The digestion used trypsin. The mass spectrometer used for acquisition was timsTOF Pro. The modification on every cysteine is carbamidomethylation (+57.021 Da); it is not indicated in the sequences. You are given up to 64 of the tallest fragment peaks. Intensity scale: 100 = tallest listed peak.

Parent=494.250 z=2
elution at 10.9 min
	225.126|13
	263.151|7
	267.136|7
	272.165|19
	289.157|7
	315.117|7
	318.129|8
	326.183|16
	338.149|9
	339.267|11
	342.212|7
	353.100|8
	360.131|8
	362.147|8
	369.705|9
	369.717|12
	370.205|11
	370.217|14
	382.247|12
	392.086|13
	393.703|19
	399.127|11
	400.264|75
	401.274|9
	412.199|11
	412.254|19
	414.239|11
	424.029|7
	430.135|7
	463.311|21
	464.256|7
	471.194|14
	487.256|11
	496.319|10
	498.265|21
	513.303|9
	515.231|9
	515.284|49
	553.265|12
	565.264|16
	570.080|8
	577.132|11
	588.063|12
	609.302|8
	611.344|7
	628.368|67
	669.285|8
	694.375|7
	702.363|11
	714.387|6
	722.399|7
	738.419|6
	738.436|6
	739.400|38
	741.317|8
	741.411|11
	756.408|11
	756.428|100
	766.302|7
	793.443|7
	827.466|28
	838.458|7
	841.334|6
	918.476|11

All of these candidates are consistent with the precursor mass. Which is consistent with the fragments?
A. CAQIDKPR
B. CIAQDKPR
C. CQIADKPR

A (CAQIDKPR). The matched b and y ions number 7 for A, 5 for B and 4 for C.

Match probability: 99%
Fragment assignments:
- y2, 272.165
- y3, 400.264
- y4, 515.284
- y5, 628.368
- y6, 756.428
- y7, 827.466
- y7 2+, 414.239
- b3, 360.131
- y4-NH3, 498.265
- y5-NH3, 611.344
- y6-H2O, 738.419
- y6-NH3, 739.400
- y6-H2O 2+, 369.717
- y6-NH3 2+, 370.205